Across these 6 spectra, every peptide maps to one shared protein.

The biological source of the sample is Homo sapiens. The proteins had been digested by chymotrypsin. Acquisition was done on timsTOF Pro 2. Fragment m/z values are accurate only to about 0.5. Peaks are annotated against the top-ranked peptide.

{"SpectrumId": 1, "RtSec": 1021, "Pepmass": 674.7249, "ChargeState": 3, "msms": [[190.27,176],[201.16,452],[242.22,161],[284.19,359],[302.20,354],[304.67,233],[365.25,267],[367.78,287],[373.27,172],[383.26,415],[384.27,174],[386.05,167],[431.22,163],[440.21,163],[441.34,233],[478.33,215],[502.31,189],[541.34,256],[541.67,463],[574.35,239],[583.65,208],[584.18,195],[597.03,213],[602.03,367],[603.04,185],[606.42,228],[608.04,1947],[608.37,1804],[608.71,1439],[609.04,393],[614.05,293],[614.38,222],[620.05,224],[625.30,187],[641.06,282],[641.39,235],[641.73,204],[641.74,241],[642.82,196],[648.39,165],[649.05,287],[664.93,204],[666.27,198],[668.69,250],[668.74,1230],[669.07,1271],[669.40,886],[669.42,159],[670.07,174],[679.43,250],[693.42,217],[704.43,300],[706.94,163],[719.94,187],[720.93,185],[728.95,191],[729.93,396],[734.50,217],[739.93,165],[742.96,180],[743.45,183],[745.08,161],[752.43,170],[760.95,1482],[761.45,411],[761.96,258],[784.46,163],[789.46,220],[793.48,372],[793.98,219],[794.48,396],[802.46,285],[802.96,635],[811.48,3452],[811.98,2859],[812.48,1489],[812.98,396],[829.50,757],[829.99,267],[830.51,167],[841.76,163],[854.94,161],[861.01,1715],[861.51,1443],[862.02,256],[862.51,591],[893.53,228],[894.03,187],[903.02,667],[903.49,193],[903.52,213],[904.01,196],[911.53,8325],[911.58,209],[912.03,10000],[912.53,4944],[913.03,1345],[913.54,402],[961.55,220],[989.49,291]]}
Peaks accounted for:
  365.25 y3
  478.33 y4
  606.42 y5
  734.50 y6
  760.95 y13^2+
  811.48 y14^2+
  861.01 y15^2+
  911.53 y16^2+
  608.04 y16^3+
  201.16 b2
  302.20 b3
  829.50 b15^2+
  893.53 b16^2+
  284.19 b3-H2O
  383.26 b4-H2O
  669.07 prec-H2O^3+
First choice: TVTVTNNTEKTVKKIKAF 0.99

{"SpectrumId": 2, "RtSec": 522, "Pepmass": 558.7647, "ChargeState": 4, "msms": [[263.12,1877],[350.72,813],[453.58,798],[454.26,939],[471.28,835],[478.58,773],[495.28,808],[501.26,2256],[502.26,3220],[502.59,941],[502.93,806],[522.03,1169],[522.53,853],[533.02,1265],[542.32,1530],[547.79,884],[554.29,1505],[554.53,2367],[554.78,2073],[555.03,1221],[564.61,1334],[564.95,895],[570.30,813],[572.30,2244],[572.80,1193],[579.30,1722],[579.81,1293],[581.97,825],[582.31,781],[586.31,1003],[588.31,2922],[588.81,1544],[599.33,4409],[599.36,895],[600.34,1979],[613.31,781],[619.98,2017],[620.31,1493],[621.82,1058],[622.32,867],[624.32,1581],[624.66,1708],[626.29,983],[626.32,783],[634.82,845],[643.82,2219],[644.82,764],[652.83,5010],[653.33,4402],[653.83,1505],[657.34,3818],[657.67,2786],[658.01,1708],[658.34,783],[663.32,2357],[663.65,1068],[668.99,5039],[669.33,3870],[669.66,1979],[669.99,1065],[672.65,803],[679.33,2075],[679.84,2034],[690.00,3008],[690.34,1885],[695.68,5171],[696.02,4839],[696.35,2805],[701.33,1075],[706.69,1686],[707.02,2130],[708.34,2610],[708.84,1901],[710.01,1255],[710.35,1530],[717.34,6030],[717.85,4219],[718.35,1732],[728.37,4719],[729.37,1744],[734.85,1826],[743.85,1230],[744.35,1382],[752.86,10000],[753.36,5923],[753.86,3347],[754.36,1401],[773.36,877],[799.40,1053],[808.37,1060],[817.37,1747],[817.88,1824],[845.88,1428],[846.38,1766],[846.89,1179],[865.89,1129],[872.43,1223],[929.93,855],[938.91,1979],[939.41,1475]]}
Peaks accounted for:
  263.12 y2
  652.83 y11^2+
  717.34 y12^2+
  478.58 y12^3+
  752.86 y13^2+
  502.26 y13^3+
  845.88 y15^2+
  938.91 y17^2+
  626.32 y17^3+
  668.99 y18^3+
  471.28 b4
  542.32 b5
  599.33 b6
  728.37 b7
  799.40 b8
  621.82 b12^2+
  657.34 b18^3+
  695.68 b19^3+
  588.31 y10^2+ or y16^3+
  817.37 y14^2+ or y7-NH3
  729.37 b7 isotope
First choice: NLKDAGEAEEGKRDKNDVDE 0.99

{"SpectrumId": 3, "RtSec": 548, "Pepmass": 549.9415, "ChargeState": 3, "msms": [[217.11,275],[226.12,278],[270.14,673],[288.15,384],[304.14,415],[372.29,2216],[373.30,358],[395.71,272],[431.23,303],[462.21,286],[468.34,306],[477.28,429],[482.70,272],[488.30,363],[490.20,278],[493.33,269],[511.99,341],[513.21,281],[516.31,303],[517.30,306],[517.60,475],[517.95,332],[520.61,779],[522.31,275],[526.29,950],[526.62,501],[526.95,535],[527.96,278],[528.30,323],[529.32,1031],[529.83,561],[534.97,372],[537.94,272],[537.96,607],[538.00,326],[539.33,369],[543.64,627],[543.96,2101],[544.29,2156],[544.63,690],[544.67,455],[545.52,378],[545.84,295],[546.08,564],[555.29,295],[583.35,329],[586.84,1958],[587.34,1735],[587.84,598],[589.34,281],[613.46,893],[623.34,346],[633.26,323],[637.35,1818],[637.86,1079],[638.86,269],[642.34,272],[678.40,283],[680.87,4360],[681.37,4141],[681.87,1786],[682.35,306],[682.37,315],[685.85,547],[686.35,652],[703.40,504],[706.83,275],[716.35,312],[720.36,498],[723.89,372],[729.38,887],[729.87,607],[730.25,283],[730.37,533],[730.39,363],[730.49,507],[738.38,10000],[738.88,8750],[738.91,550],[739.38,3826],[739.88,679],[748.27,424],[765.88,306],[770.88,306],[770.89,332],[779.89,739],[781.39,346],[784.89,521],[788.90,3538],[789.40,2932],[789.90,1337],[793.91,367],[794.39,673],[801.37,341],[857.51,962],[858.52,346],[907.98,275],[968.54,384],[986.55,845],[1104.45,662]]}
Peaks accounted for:
  372.29 y3
  613.46 y5
  857.51 y7
  986.55 y8
  529.32 y9^2+
  586.84 y10^2+
  637.35 y11^2+
  680.87 y12^2+
  738.38 y13^2+
  788.90 y14^2+
  526.29 y14^3+
  288.15 b3
  729.38 y13-H2O^2+
  544.29 prec-H2O^3+
  373.30 y3 isotope
  858.52 y7 isotope
First choice: ATDSTDAEEDKIPKK 0.99

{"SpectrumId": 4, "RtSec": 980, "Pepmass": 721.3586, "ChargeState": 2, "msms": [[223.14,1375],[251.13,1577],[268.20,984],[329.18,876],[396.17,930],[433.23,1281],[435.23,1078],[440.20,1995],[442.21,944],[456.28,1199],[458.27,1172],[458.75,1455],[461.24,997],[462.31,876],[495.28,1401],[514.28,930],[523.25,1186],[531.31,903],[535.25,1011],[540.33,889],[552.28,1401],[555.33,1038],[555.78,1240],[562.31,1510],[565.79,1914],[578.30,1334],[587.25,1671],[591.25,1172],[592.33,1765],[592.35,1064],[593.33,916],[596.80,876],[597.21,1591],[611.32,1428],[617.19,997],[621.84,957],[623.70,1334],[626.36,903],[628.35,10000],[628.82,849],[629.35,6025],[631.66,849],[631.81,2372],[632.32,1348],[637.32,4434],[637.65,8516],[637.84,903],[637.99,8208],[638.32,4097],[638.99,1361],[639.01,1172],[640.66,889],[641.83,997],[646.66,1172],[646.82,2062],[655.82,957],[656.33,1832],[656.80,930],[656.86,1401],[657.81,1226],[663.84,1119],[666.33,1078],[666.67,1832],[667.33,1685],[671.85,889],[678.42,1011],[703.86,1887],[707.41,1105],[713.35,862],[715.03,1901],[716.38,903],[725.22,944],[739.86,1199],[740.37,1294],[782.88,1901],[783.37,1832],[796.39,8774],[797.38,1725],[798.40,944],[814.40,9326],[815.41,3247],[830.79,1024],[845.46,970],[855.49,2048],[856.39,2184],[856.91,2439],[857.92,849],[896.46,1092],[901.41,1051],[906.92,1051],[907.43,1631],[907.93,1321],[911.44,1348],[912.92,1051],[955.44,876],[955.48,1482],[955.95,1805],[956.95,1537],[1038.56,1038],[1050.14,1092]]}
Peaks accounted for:
  531.31 y5
  628.35 y6
  855.49 y8
  458.27 b4
  587.25 b5
  814.40 b7
  911.44 b8
  440.20 b4-H2O
  796.39 b7-H2O
  815.41 b7 isotope
First choice: EEAQEKVPPNSTL 0.99

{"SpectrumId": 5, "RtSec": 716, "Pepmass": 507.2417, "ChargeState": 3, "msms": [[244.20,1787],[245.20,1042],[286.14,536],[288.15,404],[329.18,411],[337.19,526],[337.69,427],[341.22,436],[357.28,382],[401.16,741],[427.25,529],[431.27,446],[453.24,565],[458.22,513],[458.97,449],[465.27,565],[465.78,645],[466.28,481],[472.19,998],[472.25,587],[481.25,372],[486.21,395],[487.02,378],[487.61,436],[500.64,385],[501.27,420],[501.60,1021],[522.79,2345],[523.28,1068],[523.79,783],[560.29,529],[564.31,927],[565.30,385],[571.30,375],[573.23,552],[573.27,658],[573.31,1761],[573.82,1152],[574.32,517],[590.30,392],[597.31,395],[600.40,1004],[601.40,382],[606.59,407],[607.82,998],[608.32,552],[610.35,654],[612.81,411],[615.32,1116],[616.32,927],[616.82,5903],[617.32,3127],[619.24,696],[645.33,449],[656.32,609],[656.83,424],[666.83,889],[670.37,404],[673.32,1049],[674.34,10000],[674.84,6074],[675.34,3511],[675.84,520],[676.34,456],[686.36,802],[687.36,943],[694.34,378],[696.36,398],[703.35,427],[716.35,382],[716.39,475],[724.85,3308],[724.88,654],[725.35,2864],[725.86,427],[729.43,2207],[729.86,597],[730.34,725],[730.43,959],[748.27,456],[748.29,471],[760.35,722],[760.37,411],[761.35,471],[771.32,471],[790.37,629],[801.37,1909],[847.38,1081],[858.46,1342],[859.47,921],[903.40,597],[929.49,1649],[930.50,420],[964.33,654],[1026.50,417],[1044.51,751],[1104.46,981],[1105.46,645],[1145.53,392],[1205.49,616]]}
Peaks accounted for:
  244.20 y2
  357.28 y3
  600.40 y5
  729.43 y6
  858.46 y7
  929.49 y8
  465.27 y8^2+
  1044.51 y9
  522.79 y9^2+
  1145.53 y10
  616.82 y11^2+
  674.34 y12^2+
  724.85 y13^2+
  288.15 b3
  687.36 b13^2+
  564.31 y10-H2O^2+
  607.82 y11-H2O^2+
  458.22 b5-H2O
  501.60 prec-H2O^3+
  601.40 y5 isotope
  859.47 y7 isotope
  930.50 y8 isotope
First choice: ATDSTDAEEDKIPK 0.99

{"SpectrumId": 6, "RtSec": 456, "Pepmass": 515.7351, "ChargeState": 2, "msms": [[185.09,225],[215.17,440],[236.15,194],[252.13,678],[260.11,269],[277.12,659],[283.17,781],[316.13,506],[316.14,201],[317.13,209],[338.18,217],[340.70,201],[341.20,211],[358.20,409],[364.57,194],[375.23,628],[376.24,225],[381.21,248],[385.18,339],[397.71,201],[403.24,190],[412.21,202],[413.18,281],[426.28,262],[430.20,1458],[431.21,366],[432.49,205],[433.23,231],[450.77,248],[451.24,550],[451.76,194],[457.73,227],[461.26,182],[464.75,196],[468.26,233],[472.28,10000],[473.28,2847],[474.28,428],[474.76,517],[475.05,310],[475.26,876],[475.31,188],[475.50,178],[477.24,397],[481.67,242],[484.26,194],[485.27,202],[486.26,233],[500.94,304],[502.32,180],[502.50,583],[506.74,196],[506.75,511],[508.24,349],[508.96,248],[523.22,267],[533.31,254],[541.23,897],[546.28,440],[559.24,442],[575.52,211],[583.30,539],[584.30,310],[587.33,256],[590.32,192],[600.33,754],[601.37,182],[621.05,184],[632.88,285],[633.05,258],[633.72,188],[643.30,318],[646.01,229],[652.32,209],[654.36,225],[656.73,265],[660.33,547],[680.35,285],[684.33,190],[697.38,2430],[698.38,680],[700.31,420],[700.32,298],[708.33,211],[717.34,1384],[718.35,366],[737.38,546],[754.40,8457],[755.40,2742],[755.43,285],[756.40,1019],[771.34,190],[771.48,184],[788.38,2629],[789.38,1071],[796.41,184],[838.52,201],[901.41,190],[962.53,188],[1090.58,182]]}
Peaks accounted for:
  375.23 y3
  472.28 y4
  600.33 y5
  697.38 y6
  754.40 y7
  277.12 b2
  431.21 b4
  559.24 b5
  358.20 y3-NH3
  583.30 y5-NH3
  680.35 y6-NH3
  737.38 y7-NH3
  316.13 b3-H2O
  413.18 b4-H2O
  541.23 b5-H2O
  376.24 y3 isotope
  473.28 y4 isotope
  601.37 y5 isotope
  698.38 y6 isotope
  755.40 y7 isotope
First choice: EM[Oxidation]GPQPRAE 0.99

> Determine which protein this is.
S-arrestin (SAG, P10523).

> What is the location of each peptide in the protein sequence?
ATDSTDAEEDKIPK (157-170), ATDSTDAEEDKIPKK (157-171), EMGPQPRAE (187-195), TVTVTNNTEKTVKKIKAF (227-244), EEAQEKVPPNSTL (266-278), NLKDAGEAEEGKRDKNDVDE (386-405).

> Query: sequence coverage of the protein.
A total of 75 of 405 residues (19%).